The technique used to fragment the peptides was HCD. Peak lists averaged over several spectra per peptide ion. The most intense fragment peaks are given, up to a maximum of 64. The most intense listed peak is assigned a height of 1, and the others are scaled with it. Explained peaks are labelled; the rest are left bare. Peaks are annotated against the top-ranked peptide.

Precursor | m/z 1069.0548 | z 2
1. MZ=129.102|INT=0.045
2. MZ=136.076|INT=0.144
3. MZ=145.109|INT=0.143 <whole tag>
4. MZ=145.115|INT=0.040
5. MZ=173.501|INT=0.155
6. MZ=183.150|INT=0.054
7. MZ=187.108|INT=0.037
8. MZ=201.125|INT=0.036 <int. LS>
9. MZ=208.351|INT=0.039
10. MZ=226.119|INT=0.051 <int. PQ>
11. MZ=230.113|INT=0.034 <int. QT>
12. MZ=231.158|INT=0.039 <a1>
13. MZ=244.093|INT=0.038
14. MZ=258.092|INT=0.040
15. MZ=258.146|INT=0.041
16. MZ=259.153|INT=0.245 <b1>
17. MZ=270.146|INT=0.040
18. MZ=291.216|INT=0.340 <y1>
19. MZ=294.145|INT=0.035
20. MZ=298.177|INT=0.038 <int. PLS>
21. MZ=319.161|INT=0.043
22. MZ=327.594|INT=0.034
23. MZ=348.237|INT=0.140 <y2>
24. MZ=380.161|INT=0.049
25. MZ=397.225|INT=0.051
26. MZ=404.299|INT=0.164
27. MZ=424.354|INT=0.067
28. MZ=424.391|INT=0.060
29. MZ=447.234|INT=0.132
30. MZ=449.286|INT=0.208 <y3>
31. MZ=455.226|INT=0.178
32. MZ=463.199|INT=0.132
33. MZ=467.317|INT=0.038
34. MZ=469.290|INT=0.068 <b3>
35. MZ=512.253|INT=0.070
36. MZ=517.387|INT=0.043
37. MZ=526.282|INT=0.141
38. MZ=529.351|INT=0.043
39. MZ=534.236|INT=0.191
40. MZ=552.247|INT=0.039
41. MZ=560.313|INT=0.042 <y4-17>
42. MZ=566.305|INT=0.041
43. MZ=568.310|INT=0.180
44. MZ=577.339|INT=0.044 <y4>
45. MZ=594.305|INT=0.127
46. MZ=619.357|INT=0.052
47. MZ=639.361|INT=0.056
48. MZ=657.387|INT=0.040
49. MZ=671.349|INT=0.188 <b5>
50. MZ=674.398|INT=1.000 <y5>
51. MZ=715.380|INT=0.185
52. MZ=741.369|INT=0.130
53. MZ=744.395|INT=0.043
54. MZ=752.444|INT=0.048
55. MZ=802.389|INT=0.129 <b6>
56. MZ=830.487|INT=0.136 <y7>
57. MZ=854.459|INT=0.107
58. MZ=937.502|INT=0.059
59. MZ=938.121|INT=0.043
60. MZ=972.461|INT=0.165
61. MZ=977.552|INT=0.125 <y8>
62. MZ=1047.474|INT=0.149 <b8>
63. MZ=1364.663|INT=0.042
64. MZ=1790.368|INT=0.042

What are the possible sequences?
(itraq4)-NPLSDMMNIFGVPQTGK(itraq4) 0.99